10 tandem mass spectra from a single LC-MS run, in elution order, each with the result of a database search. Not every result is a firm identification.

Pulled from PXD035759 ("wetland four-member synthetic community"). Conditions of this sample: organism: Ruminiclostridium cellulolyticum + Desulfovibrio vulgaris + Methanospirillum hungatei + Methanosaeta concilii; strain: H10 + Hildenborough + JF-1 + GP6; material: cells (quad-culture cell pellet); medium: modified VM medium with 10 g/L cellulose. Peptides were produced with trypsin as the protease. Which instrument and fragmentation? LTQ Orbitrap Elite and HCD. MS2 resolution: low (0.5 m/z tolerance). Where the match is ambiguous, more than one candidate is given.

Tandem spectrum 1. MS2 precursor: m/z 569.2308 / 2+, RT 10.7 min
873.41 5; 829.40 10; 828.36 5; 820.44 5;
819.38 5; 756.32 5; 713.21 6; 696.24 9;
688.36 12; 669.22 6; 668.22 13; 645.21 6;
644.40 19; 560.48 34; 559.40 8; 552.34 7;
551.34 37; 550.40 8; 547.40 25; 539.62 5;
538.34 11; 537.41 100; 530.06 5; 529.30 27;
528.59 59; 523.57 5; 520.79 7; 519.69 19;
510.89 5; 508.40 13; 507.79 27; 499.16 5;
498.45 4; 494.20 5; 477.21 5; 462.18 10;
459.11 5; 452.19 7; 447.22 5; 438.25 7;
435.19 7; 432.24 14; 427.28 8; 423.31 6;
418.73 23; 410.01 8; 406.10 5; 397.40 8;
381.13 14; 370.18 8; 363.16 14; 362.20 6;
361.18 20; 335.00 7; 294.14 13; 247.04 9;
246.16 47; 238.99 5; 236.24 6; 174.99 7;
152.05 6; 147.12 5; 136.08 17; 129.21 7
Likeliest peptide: unidentified

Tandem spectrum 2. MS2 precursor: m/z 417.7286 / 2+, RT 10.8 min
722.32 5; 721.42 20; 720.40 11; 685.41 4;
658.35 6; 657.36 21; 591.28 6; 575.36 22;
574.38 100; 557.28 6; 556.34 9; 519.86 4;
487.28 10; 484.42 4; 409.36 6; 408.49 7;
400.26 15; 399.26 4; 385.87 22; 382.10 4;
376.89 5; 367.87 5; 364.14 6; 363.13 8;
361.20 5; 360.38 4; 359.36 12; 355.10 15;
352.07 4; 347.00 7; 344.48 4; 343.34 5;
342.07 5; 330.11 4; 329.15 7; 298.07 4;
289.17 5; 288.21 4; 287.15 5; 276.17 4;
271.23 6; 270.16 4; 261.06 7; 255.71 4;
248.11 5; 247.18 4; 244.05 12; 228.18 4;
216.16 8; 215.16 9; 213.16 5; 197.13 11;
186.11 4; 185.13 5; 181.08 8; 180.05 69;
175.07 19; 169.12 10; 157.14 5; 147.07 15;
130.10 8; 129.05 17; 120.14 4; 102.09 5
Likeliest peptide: LM[Oxidation]SQALR
Posterior probability: 98%
Matched intensity: 36%
Ions assigned: 175.07 [y1] | 359.36 [y3] | 487.28 [y4] | 574.38 [y5] | 721.42 [y6] | 261.06 [b2] | 157.14 [y1-H2O] | 270.16 [y2-H2O] | 271.23 [y2-NH3] | 556.34 [y5-H2O] | 244.05 [y4(2+) or b2-NH3] | 360.38 [y3 13C] | 575.36 [y5 13C] | 722.32 [y6 13C]

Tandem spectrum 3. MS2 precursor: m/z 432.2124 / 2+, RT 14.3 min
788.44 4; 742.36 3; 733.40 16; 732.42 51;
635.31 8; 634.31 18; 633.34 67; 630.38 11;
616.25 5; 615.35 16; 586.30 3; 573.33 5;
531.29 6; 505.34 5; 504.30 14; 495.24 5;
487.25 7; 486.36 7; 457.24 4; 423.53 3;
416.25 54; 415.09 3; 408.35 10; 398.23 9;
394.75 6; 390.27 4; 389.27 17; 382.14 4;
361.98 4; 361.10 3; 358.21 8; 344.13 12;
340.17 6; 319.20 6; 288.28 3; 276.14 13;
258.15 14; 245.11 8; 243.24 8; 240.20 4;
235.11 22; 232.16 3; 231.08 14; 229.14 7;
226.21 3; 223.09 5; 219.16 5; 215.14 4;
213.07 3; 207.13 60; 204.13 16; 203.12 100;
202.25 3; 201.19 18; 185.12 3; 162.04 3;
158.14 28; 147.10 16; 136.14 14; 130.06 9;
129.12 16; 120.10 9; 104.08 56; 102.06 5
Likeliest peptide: MVEDLEK
Posterior probability: 98%
Matched intensity: 46%
Ions assigned: 147.10 [y1] | 276.14 [y2] | 389.27 [y3] | 504.30 [y4] | 633.34 [y5] | 732.42 [y6] | 231.08 [b2] | 129.12 [y1-H2O] | 258.15 [y2-H2O] | 486.36 [y4-H2O] | 487.25 [y4-NH3] | 615.35 [y5-H2O] | 213.07 [b2-H2O] | 457.24 [b4-H2O] | 203.12 [a2] | 390.27 [y3 13C] | 505.34 [y4 13C] | 634.31 [y5 13C] | 733.40 [y6 13C]

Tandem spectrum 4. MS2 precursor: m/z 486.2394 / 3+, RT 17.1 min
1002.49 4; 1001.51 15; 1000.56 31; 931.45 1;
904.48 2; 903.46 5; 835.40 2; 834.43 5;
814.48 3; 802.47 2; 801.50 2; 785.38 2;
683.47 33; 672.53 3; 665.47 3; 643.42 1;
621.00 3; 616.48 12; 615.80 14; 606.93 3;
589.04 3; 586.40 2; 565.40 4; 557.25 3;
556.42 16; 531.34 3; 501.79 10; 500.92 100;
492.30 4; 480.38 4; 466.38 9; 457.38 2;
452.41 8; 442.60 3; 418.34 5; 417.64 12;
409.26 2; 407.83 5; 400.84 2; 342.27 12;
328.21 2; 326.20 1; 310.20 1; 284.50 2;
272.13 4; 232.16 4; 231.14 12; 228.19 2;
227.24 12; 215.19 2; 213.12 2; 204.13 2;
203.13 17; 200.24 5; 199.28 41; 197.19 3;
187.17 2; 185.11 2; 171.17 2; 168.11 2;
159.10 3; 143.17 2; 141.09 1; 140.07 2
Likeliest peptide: no reliable match

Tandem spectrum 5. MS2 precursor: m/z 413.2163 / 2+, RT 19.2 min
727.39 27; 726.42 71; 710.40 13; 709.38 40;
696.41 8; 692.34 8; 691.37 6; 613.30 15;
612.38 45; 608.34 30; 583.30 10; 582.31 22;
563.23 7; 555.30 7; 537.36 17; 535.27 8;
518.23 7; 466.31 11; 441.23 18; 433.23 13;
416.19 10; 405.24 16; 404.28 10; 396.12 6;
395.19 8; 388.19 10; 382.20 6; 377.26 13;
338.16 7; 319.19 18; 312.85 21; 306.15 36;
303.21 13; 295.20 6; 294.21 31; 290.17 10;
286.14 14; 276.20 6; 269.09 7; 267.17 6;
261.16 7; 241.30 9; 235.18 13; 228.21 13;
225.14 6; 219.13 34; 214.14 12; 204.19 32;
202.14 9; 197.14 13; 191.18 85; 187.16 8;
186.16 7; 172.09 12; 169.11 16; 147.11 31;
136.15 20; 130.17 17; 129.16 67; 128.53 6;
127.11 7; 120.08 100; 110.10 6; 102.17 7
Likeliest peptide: VNGNFFK
Posterior probability: 98%
Matched intensity: 39%
Ions assigned: 147.11 [y1] | 294.21 [y2] | 441.23 [y3] | 555.30 [y4] | 612.38 [y5] | 726.42 [y6] | 214.14 [b2] | 129.16 [y1-H2O] | 276.20 [y2-H2O] | 197.14 [b2-NH3] | 186.16 [a2] | 404.28 [p-H2O(2+)] | 120.08 [F immonium] | 613.30 [y5 13C] | 727.39 [y6 13C]

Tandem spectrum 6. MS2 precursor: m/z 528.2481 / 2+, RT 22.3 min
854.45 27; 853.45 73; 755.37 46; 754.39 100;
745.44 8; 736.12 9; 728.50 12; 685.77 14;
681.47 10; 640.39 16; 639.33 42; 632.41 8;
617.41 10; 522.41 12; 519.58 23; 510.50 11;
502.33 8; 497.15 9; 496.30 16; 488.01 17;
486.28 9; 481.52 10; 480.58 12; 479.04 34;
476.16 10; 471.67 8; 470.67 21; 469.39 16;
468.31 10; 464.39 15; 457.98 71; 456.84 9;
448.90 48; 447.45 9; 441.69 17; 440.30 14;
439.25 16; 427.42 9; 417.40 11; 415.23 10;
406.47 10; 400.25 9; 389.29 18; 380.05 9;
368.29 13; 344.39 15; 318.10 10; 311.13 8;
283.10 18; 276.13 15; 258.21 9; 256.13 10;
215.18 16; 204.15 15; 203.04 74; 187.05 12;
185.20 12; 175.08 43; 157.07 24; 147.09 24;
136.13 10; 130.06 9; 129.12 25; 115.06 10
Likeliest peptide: DEGITTYEK
Posterior probability: 85%
Matched intensity: 21%
Ions assigned: 147.09 [y1] | 276.13 [y2] | 439.25 [y3] | 754.39 [y6] | 415.23 [b4] | 617.41 [b6] | 129.12 [y1-H2O] | 136.13 [Y immonium] | 755.37 [y6 13C]

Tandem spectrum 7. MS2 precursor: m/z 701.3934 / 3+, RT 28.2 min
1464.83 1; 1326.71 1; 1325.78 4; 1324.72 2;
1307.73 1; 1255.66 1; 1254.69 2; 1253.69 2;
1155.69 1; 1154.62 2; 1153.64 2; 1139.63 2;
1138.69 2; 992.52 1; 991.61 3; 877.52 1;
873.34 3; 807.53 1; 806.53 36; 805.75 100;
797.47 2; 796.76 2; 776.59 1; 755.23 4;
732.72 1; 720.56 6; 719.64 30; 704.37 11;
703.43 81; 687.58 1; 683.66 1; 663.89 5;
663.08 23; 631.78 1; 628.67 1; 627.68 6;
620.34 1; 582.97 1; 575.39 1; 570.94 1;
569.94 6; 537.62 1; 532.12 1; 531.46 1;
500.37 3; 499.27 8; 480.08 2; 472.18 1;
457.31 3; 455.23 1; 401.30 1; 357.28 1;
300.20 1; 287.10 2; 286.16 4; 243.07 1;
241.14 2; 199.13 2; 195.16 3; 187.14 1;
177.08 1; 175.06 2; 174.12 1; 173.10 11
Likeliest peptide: no reliable match

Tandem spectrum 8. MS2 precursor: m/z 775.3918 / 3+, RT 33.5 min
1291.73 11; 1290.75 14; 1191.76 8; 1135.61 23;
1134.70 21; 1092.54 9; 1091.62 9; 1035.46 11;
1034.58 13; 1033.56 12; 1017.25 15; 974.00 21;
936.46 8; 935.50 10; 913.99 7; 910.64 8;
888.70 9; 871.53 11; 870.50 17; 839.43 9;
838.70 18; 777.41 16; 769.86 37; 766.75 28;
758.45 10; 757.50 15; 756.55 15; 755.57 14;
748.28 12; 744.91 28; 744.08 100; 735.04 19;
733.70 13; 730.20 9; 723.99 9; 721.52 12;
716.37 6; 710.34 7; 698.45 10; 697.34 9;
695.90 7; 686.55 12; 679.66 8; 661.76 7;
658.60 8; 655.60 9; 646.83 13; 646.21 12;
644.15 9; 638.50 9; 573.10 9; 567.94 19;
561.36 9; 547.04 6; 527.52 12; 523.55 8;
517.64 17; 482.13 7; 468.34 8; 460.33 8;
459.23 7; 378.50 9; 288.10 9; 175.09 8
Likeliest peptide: no peptide assigned

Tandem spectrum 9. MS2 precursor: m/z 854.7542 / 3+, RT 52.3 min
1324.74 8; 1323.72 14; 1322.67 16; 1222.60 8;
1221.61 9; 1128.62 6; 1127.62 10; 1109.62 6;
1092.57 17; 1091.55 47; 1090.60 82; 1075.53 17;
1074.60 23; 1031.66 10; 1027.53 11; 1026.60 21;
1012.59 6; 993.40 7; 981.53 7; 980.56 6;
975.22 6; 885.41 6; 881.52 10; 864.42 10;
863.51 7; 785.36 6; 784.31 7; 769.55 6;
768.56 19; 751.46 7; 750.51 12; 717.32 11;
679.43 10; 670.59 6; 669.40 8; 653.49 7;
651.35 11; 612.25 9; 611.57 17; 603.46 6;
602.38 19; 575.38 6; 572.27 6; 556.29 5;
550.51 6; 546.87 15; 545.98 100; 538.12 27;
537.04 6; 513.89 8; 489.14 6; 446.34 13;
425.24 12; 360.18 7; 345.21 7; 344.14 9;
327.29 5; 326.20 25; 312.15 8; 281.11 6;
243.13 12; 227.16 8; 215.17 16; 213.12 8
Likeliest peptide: ELTPDLVIMDITMPEM[Oxidation]DGVTAVR
Posterior probability: 99%
Matched intensity: 62%
Ions assigned: 446.34 [y4] | 602.38 [y6] | 717.32 [y7] | 864.42 [y8] | 993.40 [y9] | 1090.60 [y10] | 545.98 [y10(2+)] | 1221.61 [y11] | 611.57 [y11(2+)] | 1322.67 [y12] | 243.13 [b2] | 344.14 [b3] | 556.29 [b5] | 669.40 [b6] | 768.56 [b7] | 881.52 [b8] | 1012.59 [b9] | 1127.62 [b10] | 326.20 [b3-H2O] | 651.35 [b6-H2O] | 750.51 [b7-H2O] | 863.51 [b8-H2O] | 215.17 [a2] | 603.46 [y6 13C] | 751.46 [b7-H2O 13C] | 769.55 [b7 13C] | 1091.55 [y10 13C] | 1128.62 [b10 13C] | 1222.60 [y11 13C] | 1323.72 [y12 13C]

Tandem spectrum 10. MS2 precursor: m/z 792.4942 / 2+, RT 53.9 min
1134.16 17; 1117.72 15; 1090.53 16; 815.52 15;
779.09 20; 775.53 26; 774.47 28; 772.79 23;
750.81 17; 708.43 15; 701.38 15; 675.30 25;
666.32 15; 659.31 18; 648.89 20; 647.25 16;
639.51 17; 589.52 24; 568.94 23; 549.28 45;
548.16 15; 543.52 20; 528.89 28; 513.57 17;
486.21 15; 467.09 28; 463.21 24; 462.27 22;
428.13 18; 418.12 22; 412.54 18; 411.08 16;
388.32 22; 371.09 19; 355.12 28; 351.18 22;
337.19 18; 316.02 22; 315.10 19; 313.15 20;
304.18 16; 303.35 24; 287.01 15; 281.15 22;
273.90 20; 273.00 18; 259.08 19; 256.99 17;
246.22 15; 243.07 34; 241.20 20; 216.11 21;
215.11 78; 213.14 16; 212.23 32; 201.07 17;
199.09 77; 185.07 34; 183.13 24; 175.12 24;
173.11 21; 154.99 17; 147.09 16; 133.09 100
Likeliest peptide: unidentified